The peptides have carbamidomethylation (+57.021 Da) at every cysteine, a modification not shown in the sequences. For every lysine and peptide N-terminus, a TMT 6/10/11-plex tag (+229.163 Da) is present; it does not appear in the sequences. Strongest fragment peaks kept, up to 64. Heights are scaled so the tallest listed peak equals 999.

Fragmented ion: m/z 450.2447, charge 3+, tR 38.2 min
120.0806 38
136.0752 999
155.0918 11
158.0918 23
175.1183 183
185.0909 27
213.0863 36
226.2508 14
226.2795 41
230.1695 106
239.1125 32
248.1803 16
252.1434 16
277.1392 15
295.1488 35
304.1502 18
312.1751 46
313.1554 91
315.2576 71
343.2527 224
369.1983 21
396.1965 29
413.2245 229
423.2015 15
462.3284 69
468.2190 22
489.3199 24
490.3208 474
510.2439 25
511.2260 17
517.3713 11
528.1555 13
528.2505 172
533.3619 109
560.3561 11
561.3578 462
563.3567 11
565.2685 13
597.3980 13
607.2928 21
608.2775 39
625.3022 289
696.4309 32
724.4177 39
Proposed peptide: LFAYPDTHR
P(correct): 99%
PTMs: only the fixed ones
Chemical formula: C60[13C]4H94N15[15N]O16
Precursor error: -1.2 ppm
Intensity explained: 93%
Cleavages seen: 8 of 8
Stretches of unproven order: none
Fragment ions:
ion	m/z
immonium F	120.0806
immonium Y	136.0752
y1-NH3	158.0918
y1	175.1183
int(PD-CO)	185.0909
int(PD)	213.0863
tag ion	230.1695
int(TH)	239.1125
y2-NH3	295.1488
y5-H2O++	304.1502
y2	312.1751
y5++	313.1554
a1	315.2576
b1	343.2527
y3-NH3	396.1965
y3	413.2245
a2	462.3284
b2	490.3208
y4-H2O	510.2439
y4-NH3	511.2260
y4	528.2505
a3	533.3619
b3	561.3578
y5-H2O	607.2928
y5-NH3	608.2775
y5	625.3022
b4	724.4177

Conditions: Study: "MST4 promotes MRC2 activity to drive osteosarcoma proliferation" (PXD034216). Material from Homo sapiens was analysed. Conditions of this sample: strain: SaOS-2; material: osteosarcoma cells; tmt mix: MST4 overexpression and empty vector control, three replicates each. The protease used was trypsin. MS instrument: Orbitrap Fusion | fragmentation: HCD.